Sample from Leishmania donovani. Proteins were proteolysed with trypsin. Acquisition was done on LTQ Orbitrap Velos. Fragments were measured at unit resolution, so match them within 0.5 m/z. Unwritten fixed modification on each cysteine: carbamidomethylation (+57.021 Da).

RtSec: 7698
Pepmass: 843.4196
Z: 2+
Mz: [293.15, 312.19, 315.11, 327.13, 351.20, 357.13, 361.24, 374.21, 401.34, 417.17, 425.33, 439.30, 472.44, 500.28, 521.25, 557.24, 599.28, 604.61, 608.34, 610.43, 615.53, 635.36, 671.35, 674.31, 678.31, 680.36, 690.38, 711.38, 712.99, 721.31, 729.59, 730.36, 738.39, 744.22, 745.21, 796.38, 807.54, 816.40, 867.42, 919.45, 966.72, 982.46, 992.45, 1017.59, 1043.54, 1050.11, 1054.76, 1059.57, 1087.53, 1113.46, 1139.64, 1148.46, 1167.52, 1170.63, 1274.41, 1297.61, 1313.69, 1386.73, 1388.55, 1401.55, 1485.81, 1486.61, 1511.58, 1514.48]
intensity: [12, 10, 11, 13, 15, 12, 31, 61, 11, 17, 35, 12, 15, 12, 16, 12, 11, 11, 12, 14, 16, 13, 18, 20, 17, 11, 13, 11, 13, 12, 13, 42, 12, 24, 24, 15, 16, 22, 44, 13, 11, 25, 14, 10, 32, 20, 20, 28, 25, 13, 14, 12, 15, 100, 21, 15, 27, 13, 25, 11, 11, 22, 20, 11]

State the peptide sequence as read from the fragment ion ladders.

Charge 2+ and m/z 843.4196 put the neutral mass of the precursor at 1684.825 Da.

y series, read from the C-terminus, starting from water plus a proton (19.018):
y2 312.19: +293.17 = maybe H + R; order not shown
y3 425.33: +113.14 = L/I
y ion 738.39: +313.06 = a stretch that the mass alone does not identify
y ion 867.42: +129.03 = E
y ion 982.46: +115.04 = D
y ion 1113.46: +131.00 = M
y ion 1170.63: +57.17 = G
y ion 1386.73: +216.10 = maybe D + T, or E + S; order not shown
y ion 1485.81: +99.08 = V
Whole peptide (MH+) minus the last y ion: 200.02 = maybe A + E, or L/I + S, or T + V; order not shown

b series, N-terminal end first, starting from the mass of a proton (1.007):
b ion 1148.46: +1147.45 = a stretch that the mass alone does not identify
b ion 1511.58: +363.12 = a stretch that the mass alone does not identify
How far from the last b ion to MH+ minus water? 156.24 = R

Across the two ladders, b 1148.46 to the complement of y 738.39: 200.01 = maybe A + E, or L/I + S, or T + V; order not shown
Across the two ladders, b 1148.46 to the complement of y 425.33: 113.05 = L/I
Across the two ladders, b 1511.58 to the complement of y 312.19: 136.93 = H

That gives <gap 200.02>V<gap 216.10>GMDE<gap 200.01>LLHR; these steps do not settle the rest. I and L are not distinguished.

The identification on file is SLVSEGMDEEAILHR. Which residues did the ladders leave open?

SL accounts for the 200.02 gap (calc. 200.116).
SE accounts for the 216.10 gap (calc. 216.075).
EA accounts for the 200.01 gap (calc. 200.080).
The whole peptide comes to 1684.809 Da, against 1684.825 measured.

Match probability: 99%
Annotated peaks: 1170.63 y10, 867.42 y7, 425.33 y3, 982.46 y8, 1511.58 b14, 521.25 y4-NH3, 1386.73 y12, 1113.46 y9, 557.24 y9++, 738.39 y6, 1148.46 b11, 721.31 y6-NH3, 1485.81 y13, 312.19 y2